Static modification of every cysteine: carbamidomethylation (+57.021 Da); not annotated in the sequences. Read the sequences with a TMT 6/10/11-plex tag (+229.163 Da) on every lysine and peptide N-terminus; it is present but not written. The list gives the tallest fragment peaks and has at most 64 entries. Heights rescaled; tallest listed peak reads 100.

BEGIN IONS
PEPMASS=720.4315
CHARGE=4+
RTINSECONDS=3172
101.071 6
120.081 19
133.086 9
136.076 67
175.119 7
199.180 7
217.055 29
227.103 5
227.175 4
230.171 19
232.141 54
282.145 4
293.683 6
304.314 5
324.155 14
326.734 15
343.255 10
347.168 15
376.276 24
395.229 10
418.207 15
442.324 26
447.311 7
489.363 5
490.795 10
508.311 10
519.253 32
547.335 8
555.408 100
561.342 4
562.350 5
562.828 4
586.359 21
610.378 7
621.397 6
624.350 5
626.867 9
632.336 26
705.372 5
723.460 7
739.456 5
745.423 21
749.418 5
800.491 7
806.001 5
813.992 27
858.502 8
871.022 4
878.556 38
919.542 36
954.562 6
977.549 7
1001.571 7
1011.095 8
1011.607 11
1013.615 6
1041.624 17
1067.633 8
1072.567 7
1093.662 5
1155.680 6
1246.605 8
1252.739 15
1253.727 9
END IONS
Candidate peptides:
1. IVLPPEYPMKPPSIILLTAN[+0.9840]GR (99%)
Modifications: deamidation on N20 | Molecular formula: C129[13C]8H226N28[15N]2O34S | Precursor mass error: +5.6 ppm | Explained intensity: 72% | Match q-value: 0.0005 | Organism: Rattus norvegicus | Neutral mass: 2877.697 Da
What each peak is: 136.076 is immonium Y; 175.119 is y1+; 199.180 is int II-CO; 227.103 is int PE; 227.175 is int II; 230.171 is whole tag; 232.141 is y2+; 282.145 is int PPS; 324.155 is int PPE; 343.255 is b1+; 347.168 is y3+; 395.229 is int PPSI; 418.207 is y4+; 442.324 is b2+; 508.311 is int PPSII; 519.253 is y5+; 555.408 is b3+; 586.359 is int PMK; 621.397 is int PPSIIL; 626.867 is y12++; 632.336 is y6+; 745.423 is y7+; 813.992 is b10++; 858.502 is y8+; 871.022 is y14++; 878.556 is b6+; 919.542 is y15++; 954.562 is b13++; 1011.095 is b14++; 1041.624 is b7+; 1067.633 is b15++; 1155.680 is y11+; 1252.739 is y12+

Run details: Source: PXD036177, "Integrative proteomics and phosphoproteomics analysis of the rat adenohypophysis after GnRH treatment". Material from Rattus norvegicus was analysed. The sample: material: adenohypophysis; multiplexed conditions: negative control and GnRH (gonadorelin) treated. Peptides were produced with trypsin as the protease. The instrument was Q Exactive HF, and the fragmentation method was HCD.